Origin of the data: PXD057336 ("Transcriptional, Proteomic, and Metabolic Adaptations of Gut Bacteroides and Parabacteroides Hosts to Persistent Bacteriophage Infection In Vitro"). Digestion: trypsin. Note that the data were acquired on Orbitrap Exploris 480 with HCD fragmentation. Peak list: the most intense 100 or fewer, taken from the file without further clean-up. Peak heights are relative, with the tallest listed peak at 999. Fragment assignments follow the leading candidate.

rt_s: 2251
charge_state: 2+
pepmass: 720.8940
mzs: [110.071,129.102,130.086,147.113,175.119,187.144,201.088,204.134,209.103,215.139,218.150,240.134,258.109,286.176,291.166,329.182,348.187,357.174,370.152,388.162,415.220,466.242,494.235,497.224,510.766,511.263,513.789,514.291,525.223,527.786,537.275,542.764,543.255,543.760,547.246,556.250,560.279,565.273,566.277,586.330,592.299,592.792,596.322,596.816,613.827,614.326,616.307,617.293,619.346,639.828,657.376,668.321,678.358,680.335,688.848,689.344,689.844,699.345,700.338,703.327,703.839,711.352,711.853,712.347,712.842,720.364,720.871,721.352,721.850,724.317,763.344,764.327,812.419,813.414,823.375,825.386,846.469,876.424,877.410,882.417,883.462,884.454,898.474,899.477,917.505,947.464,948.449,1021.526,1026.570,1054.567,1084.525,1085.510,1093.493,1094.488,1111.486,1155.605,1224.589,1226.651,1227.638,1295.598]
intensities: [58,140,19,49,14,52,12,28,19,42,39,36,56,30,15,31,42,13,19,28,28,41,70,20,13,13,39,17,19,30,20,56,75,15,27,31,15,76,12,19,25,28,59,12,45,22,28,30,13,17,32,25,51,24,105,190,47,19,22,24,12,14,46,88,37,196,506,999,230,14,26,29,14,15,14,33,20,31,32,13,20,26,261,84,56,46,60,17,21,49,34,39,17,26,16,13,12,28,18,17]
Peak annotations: 175.12 y1; 586.33 y5; 898.47 y8; 1026.57 y9; 513.79 y9++; 1155.61 y10; 1226.65 y11; 613.83 y11++; 215.14 b2; 286.18 b3; 415.22 b4; 187.14 a2; 514.29 y9++ 13C; 614.33 y11++ 13C; 899.48 y8 13C
Hits:
1. TIAEKPNTPTNVR 99%
Molecular formula: C61H105N19O21; Theoretical neutral mass: 1439.7732 Da; Precursor mass error: +0.1 ppm; Bond coverage: 6 of 12; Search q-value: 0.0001; Residues whose order the peaks leave open: T1-I2, P6-T8, P9-V12